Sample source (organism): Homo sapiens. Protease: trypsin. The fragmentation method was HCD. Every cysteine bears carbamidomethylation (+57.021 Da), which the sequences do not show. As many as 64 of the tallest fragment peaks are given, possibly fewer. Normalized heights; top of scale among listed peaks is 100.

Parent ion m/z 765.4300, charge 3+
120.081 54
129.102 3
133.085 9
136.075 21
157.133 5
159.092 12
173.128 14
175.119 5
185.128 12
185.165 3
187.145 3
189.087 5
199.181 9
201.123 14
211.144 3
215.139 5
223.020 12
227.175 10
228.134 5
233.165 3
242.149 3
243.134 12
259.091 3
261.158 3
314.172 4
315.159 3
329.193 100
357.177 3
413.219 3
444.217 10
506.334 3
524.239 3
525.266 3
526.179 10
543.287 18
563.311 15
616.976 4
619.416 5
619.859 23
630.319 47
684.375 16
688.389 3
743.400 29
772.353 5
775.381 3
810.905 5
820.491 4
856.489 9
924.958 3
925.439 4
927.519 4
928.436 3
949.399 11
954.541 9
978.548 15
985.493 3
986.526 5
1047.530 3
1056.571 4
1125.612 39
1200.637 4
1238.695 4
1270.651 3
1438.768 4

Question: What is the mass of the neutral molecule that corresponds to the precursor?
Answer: 2293.268 Da, found by subtracting 1.00728 from the m/z and multiplying the difference by 3.

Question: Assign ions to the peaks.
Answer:
F immonium 120.081
AL-CO internal 157.133
VT-CO internal 173.128
y1 175.119
AL internal 185.128
LL-CO internal 199.181
VT internal 201.123
b2 211.144
IE-CO internal 215.139
LL internal 227.175
FI-CO internal 233.165
IE internal 243.134
EE internal 259.091
FI internal 261.158
IEA internal 314.172
y3 329.193
y4 444.217
PLPVV internal 506.334
y5 543.287
b6 619.416
y6 630.319
y7 743.400
y8 856.489
y9 927.519
b9 978.548
y10 1056.571
b10 1125.612
b11 1238.695
b13 1438.768

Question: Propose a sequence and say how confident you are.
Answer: LPLPVVTEEFIEALLSVDPGR - 99%

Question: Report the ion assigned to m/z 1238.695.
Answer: The signal at m/z 1238.695 is annotated b11: the first 11 residues (LPLPVVTEEFI), charge 1+.

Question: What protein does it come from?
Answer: Rapamycin-insensitive companion of mTOR (RICTOR, Q6R327), residues 337 to 357.

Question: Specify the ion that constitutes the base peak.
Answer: The identity of the m/z 329.193 peak is y3: the last 3 residues (PGR), charge 1+.